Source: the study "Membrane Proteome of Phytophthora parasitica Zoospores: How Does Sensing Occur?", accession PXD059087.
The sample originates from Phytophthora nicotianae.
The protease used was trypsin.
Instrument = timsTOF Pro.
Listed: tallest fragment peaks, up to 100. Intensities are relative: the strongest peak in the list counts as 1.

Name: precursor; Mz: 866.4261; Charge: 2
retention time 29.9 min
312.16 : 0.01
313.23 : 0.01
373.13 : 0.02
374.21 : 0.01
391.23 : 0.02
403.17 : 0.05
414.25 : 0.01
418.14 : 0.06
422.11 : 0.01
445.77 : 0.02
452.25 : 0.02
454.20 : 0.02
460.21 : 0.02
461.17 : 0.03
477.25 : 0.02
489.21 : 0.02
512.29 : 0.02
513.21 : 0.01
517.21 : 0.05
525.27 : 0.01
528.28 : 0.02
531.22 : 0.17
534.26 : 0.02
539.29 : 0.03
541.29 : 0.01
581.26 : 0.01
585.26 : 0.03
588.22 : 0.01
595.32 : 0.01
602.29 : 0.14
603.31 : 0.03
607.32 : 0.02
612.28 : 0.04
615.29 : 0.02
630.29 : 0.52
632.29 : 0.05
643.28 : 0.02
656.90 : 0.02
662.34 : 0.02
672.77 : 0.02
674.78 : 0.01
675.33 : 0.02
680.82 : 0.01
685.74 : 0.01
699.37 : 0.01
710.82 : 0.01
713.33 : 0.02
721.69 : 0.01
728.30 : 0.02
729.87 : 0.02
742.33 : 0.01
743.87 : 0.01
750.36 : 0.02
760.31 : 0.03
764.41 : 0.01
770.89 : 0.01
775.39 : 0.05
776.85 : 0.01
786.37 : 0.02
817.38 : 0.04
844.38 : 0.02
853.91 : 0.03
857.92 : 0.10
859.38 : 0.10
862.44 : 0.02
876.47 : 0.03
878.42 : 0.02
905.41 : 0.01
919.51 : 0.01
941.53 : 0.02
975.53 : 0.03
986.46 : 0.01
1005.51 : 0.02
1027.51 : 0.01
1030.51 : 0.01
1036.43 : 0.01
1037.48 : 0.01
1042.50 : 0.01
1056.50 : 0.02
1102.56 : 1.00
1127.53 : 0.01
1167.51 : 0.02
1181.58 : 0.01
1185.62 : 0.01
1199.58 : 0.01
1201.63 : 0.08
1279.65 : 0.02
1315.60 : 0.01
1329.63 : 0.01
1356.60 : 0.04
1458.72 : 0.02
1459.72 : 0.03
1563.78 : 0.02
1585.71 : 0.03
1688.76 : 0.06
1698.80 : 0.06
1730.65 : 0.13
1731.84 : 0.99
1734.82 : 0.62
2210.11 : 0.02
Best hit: LC[Carbamidomethyl]EGAVPETVAAAMGQK
Estimated confidence: 99%
Modifications: carbamidomethylation on C2 | Precursor mass error: +2.6 ppm | Neutral mass: 1730.838 Da | Order taken from the database: L1-C2, G4-A5, T9-V10, A13-Q16
Peak labels: 534.26 is y5 | 876.47 is y9 | 1005.51 is y10 | 1102.56 is y11 | 1201.63 is y12 | 1458.72 is y15 | 729.87 is y15(2+) | 403.17 is b3 | 531.22 is b5 | 630.29 is b6 | 1056.50 is b10 | 1127.53 is b11 | 1585.71 is b16 | 513.21 is b5-H2O | 612.28 is b6-H2O | 602.29 is a6 | 857.92 is precursor-NH3(2+) | 1731.84 is precursor | 418.14 is internal-C[Carbamidomethyl]EGA | 1459.72 is y15 iso1